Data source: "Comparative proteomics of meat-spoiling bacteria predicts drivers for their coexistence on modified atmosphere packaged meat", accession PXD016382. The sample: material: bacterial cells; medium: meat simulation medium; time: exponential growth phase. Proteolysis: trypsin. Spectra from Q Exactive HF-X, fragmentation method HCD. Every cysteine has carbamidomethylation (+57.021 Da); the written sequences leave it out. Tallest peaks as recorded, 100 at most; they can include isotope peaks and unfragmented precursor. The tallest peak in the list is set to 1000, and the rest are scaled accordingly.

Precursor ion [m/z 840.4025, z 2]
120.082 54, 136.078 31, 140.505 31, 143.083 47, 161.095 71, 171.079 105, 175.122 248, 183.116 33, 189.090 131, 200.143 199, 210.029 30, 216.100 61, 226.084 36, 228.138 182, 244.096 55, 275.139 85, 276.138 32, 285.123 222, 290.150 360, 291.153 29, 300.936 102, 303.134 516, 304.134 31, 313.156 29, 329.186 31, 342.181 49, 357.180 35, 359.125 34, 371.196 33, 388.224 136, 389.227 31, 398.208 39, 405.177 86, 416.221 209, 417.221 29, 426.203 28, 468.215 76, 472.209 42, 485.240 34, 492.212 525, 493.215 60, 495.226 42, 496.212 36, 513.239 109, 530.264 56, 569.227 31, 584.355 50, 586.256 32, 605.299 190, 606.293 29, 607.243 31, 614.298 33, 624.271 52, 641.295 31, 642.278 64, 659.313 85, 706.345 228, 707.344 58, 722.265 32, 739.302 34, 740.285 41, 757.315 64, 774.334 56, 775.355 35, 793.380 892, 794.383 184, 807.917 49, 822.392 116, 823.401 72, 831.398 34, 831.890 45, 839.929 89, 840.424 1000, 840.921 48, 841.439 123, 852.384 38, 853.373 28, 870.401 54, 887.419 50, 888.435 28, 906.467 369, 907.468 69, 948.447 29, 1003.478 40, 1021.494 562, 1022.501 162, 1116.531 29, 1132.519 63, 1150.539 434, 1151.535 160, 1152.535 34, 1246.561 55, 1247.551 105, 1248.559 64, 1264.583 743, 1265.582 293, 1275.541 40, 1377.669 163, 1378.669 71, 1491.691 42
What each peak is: {"175.12": "y1", "290.15": "y2", "405.18": "y3", "492.21": "y4", "605.30": "y5", "706.35": "y6", "793.38": "y7", "906.47": "y8", "1021.49": "y9", "1150.54": "y10", "1264.58": "y11", "1377.67": "y12", "189.09": "b2", "303.13": "b3", "416.22": "b4", "530.26": "b5", "659.31": "b6", "774.33": "b7", "887.42": "b8", "1003.48": "y9-H2O", "1132.52": "y10-H2O", "1246.56": "y11-H2O", "1247.55": "y11-NH3", "171.08": "b2-H2O", "285.12": "b3-H2O", "398.21": "b4-H2O", "513.24": "b5-NH3", "641.30": "b6-H2O", "642.28": "b6-NH3", "757.32": "b7-NH3", "870.40": "b8-NH3", "161.10": "a2", "275.14": "a3", "388.22": "a4", "831.40": "prec-H2O^2+", "831.89": "prec-NH3^2+", "200.14": "internal-NL-CO", "216.10": "internal-TN", "226.08": "internal-NE-H2O", "228.14": "internal-NL", "244.10": "internal-NE", "329.19": "internal-TNL", "342.18": "internal-NLN", "357.18": "internal-LNE", "359.13": "internal-NED", "472.21": "internal-LNED", "291.15": "y2 13C", "304.13": "b3 13C", "389.23": "a4 13C", "417.22": "b4 13C", "493.22": "y4 13C", "707.34": "y6 13C", "794.38": "y7 13C", "907.47": "y8 13C", "1022.50": "y9 13C", "1151.54": "y10 13C", "1152.54": "y10 13C2", "1248.56": "y11-NH3 13C", "1265.58": "y11 13C", "1378.67": "y12 13C"}
Peptide: STNLNEDISTISDDR
Estimated confidence: 99%
Not ruled out: none close
Molecular formula: C66H110N20O31; Calculated mass: 1678.7646 Da